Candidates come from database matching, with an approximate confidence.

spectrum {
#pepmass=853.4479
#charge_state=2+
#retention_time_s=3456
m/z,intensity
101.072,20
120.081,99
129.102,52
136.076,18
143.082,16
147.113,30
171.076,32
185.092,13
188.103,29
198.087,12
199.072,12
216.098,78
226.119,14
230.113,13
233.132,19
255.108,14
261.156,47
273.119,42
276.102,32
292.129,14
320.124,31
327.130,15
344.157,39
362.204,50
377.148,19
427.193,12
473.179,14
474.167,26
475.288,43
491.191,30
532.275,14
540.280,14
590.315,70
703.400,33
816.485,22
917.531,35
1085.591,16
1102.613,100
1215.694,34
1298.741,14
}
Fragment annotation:
147.113: y1 +K
261.156: y2 +N
362.204: y3 +T
475.288: y4 +L
590.315: y5 +D
703.400: y6 +I
816.485: y7 +L
917.531: y8 +T
1102.613: y10 +GQ
1215.694: y11 +I
216.098: b2 +NT
273.119: b3 +G
344.157: b4 +A
491.191: b5 +M(+15.99)
129.102: y1-H2O
1085.591: y10-NH3
198.087: b2-H2O
199.072: b2-NH3
255.108: b3-H2O
327.130: b4-NH3
427.193: b5-CH4SO
473.179: b5-H2O
474.167: b5-NH3
540.280: b6-CH4SO
188.103: a2
230.113: int QT
276.102: int GAM(+15.99)
377.148: int TGAM(+15.99)
101.072: Imm-Q
Candidate: NTGAM(+15.99)IGQTLIDLTNK [0.99]
Mass error: +5.6 ppm
Bond coverage: 13 of 15
Observed mass: 1704.881 Da
Termini: one end was not made by the enzyme
Stretches of unproven order: N1-T2, G7-Q8

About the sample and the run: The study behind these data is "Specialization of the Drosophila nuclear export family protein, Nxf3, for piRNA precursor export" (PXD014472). Species of origin: Drosophila melanogaster. Conditions of this sample: strain: w1118; material: ovary; genotype: wild type (control); time: 3-5 days old; treatment: Nxf3 immunoprecipitation; extract: anti-Nxf3 immunoprecipitate, on-bead trypsin digest. Protease for the digest: trypsin. Measured on Q Exactive HF (HCD).